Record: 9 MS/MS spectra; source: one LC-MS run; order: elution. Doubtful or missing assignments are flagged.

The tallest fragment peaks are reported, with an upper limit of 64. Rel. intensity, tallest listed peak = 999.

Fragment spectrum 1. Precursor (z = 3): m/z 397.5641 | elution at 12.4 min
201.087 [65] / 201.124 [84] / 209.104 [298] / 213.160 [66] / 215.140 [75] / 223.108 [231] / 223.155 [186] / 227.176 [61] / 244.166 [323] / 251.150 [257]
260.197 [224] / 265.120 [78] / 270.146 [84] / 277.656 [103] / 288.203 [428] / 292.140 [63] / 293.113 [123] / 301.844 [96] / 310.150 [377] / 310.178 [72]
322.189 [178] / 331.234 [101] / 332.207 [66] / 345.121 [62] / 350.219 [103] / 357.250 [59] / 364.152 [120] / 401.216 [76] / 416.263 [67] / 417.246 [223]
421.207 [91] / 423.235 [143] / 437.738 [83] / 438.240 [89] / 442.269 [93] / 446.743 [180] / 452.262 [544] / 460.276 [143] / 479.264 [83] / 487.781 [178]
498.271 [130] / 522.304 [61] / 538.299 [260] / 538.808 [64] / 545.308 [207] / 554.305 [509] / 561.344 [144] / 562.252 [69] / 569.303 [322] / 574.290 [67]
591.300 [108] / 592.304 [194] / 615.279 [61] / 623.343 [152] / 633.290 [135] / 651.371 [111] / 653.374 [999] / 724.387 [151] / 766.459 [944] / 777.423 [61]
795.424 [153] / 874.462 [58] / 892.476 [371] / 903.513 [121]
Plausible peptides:
  LGKPATYEAIK	confident, 98%
Protein: Glyceraldehyde-3-phosphate dehydrogenase (LOC113516033, A0A6J1WUC5)
Ions assigned: y8 (892.48), y2 (260.20), y8 2+ (446.74), y7 (795.42), y5 (623.34), y6 (724.39), y4 (460.28), y3 (331.23), y4-H2O (442.27), y8-H2O 2+ 13C (438.24), y8-H2O 2+ (437.74), y8-H2O (874.46)

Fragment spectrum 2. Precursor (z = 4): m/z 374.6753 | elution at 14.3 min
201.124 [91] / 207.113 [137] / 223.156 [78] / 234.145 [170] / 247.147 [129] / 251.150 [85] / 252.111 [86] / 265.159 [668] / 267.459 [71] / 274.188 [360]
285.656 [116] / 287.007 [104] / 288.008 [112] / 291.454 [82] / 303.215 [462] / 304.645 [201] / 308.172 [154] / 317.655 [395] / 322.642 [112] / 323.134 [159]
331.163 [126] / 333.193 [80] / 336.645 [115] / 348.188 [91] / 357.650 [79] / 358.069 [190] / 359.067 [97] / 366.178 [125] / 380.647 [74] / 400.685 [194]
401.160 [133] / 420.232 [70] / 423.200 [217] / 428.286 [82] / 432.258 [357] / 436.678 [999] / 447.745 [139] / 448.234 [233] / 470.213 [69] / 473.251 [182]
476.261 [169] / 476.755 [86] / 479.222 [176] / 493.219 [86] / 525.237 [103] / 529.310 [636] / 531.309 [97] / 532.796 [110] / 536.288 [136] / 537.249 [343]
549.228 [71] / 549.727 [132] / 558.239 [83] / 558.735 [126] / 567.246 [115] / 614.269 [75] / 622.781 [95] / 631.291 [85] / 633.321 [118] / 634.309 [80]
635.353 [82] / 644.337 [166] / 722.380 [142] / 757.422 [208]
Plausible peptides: not identified
Several fragments fit a peptide of similar m/z: KLSVIGHLDPEKR, charge 4, m/z 373.72; its peaks: y2 (303.22), b4 (428.29), y3 (432.26), y4 (529.31), y5 (644.34), y6 (757.42)

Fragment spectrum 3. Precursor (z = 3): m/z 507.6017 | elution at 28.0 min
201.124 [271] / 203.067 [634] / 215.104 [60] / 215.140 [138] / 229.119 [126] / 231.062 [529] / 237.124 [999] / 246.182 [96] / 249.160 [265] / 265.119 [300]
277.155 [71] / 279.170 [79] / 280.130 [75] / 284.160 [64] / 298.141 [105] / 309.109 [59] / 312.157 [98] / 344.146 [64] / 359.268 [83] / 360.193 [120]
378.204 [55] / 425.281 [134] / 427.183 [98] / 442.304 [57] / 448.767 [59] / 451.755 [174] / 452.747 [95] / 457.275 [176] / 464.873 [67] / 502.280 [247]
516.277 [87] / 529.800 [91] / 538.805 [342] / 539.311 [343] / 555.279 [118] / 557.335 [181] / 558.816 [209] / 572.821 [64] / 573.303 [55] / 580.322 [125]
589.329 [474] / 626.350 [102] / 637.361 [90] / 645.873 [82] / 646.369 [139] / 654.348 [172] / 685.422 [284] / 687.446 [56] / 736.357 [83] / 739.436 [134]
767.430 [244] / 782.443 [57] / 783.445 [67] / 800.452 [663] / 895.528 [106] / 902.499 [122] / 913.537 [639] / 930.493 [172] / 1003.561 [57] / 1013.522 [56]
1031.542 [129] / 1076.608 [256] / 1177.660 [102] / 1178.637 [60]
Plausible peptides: unassigned

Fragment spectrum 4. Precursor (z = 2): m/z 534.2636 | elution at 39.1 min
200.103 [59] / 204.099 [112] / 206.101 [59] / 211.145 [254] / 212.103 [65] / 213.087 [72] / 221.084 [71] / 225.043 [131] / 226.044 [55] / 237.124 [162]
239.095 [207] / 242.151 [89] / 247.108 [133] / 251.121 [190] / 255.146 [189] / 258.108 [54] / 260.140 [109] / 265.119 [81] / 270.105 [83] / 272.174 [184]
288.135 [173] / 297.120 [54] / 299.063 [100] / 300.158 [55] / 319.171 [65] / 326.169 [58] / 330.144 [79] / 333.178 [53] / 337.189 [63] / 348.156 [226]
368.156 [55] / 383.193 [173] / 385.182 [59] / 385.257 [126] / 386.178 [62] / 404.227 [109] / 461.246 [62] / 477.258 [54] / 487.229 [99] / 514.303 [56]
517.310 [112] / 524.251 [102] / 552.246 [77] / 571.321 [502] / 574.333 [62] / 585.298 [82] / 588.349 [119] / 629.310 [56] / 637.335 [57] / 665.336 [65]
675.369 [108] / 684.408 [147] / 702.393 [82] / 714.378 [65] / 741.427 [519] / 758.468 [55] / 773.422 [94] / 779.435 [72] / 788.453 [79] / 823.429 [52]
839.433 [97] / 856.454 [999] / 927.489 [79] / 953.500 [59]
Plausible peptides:
  YTTWIQANA	leaning, 75%
Ions assigned: b3-H2O (348.16), a2 (237.12), b2-H2O (247.11), y2 (204.10), a4 (524.25), b2 (265.12), b4 (552.25), b5 (665.34), y4-H2O (385.18), a5 (637.34), y3-NH3 (258.11)

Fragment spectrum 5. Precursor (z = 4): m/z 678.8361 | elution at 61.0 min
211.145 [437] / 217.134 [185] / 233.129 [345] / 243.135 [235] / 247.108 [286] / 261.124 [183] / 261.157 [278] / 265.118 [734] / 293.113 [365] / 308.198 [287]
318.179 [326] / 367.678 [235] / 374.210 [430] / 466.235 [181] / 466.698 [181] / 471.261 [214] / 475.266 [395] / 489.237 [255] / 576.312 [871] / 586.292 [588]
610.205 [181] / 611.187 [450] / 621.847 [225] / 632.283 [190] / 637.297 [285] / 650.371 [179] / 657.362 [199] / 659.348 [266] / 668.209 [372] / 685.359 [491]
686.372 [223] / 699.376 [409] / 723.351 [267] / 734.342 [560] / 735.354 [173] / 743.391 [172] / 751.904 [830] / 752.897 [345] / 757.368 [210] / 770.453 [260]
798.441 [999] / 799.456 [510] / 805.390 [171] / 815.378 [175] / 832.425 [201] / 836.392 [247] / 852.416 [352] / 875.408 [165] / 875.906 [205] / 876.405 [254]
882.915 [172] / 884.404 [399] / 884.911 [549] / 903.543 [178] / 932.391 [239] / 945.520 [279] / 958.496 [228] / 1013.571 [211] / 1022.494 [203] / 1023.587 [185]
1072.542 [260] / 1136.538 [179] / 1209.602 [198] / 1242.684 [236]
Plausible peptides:
  IPPIYDVFPSYFHNGEIM(+15.99)TTAQR	confident, 99%
Protein: Acidic juvenile hormone-suppressible protein 1 (LOC113516266, A0ABM3N002)
Ions assigned: b7 (798.44), y5 (576.31), internal PPIYD (586.29), y15 2+ 13C (884.91), internal PPIYDV (685.36), b2 (211.15), y3 (374.21), b6 (699.38), y15 2+ (884.40), y4 (475.27), y15-CH4SO 2+ (852.42), b3 (308.20), y11 2+ (637.30), b8 (945.52), y6 (723.35), y6-CH4SO (659.35), y10-CH4SO (1072.54), internal PIYD (489.24), y15-NH3 2+ 13C (876.41), y9-CH4SO (958.50), internal PPIY (471.26), y15-NH3 2+ (875.91), y9 (1022.49), y11-CH4SO (1209.60), internal PSYFH (632.28), y10 (1136.54), y15-H2O 2+ (875.41)

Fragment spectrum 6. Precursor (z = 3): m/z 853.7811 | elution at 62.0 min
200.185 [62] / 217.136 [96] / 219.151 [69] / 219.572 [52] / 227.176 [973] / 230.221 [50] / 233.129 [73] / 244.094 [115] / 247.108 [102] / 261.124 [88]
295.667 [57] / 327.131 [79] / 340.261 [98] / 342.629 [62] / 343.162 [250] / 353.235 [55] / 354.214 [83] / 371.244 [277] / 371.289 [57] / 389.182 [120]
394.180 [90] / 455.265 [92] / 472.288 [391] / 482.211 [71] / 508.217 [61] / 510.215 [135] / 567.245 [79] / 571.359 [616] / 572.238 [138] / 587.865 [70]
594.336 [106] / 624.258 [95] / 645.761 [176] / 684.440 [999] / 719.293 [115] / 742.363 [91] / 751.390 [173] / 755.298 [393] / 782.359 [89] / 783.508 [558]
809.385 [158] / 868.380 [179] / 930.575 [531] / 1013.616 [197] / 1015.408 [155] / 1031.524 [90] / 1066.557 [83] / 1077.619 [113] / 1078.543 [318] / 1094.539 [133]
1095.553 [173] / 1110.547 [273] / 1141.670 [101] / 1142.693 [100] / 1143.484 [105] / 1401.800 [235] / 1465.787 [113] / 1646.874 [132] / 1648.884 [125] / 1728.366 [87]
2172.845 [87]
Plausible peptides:
  LLLPMGSHGGMPYQM(+15.99)FVIVTPVR	fairly confident, 90%
Ions assigned: y6 (684.44), b2 (227.18), y5 (571.36), y7 (783.51), y8 (930.58), y4 (472.29), y20-CH4SO 2+ (1078.54), y3 (371.24), y20 2+ (1110.55), y12-CH4SO (1401.80), y9-CH4SO (1013.62), internal PMGSH (510.22), b11 (1094.54), y15-CH4SO (1646.87), internal PYQ (389.18), y12 (1465.79), y9 (1077.62), y10-H2O 2+ (594.34), y10-CH4SO (1141.67), b3 (340.26), y4-NH3 (455.27), internal M(+15.99)FV (394.18), internal PYQM(+15.99)FV (782.36), internal PY (261.12), y3-NH3 (354.21), a11 (1066.56), internal PY-CO (233.13)

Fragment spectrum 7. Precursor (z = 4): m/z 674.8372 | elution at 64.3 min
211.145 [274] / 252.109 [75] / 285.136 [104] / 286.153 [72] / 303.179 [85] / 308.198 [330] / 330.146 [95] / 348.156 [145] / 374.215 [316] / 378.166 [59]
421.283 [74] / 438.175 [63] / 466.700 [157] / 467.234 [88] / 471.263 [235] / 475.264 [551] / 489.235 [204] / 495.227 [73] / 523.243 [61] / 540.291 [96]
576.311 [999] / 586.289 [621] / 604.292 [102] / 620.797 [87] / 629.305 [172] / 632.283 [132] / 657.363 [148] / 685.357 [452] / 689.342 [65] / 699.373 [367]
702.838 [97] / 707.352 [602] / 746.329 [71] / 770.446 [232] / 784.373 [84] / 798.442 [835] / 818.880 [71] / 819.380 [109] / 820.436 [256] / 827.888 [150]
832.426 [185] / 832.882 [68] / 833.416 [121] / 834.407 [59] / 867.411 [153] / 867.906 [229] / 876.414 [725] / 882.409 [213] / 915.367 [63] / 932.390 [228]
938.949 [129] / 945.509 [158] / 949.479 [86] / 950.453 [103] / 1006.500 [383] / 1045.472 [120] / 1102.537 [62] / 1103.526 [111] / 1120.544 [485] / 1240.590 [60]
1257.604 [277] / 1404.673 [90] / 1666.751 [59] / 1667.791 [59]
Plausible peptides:
  IPPIYDVFPSYFHNGEIMTTAQR	confident, 99%
Protein: Acidic juvenile hormone-suppressible protein 1 (LOC113516266, A0ABM3N002)
Ions assigned: y5 (576.31), b7 (798.44), y15 2+ (876.41), internal PPIYD (586.29), y6 (707.35), y4 (475.26), y10 (1120.54), internal PPIYDV (685.36), y9 (1006.50), b6 (699.37), b3 (308.20), y3 (374.22), y11 (1257.60), b2 (211.15), y7 (820.44), internal PPIY (471.26), a7 (770.45), y15-NH3 2+ (867.91), internal PIYD (489.24), y11 2+ (629.31), b8 (945.51), y15-H2O 2+ (867.41), y14 2+ (827.89), internal PSY (348.16), internal PSYFH (632.28), b16 2+ (938.95), y10-NH3 (1103.53), y14-NH3 2+ (819.38), internal FH (285.14), y12 2+ (702.84), internal PSY-H2O (330.15), y12 (1404.67), y11-NH3 2+ (620.80), y8 (949.48), y2 (303.18), y13 2+ (784.37), internal HN (252.11), b4 (421.28), internal FPSY (495.23), y2-NH3 (286.15), y14-H2O 2+ (818.88), internal PSYFHN (746.33), y6-H2O (689.34), internal HNGE (438.18), y10-H2O (1102.54), internal YDV (378.17)

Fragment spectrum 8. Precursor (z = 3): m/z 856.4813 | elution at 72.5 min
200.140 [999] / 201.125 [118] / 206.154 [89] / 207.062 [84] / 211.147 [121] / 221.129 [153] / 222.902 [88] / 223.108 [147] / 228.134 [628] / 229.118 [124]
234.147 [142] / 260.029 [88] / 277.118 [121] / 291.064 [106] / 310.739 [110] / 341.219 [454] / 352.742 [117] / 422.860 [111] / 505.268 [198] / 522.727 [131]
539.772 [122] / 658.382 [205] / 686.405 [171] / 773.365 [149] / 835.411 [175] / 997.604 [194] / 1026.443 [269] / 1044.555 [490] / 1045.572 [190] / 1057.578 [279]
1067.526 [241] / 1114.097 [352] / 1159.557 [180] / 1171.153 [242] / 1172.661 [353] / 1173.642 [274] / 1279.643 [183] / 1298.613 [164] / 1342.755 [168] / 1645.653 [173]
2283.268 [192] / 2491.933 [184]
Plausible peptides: no reliable match

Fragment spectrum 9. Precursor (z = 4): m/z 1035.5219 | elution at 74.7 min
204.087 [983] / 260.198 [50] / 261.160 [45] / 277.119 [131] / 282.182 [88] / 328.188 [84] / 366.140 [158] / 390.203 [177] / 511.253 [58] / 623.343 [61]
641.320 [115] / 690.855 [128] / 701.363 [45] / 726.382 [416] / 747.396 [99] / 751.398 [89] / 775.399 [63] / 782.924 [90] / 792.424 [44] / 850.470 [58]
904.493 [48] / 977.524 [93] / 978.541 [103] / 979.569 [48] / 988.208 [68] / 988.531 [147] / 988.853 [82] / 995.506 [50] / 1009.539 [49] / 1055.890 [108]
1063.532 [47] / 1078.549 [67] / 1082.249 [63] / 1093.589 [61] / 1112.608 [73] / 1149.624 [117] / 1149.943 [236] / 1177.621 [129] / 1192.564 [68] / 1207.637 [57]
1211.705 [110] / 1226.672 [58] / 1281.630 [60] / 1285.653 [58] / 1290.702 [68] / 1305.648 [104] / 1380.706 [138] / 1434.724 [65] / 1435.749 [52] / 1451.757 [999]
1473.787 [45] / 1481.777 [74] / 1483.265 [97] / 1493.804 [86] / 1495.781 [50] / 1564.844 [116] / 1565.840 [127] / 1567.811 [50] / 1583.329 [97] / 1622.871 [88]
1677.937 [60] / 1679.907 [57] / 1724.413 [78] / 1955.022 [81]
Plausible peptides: unidentified

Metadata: Organism of origin: Galleria mellonella. Conditions of this sample: material: saliva; time: larva; medium: beeswax. enzyme=trypsin. Acquisition was done on Q Exactive HF.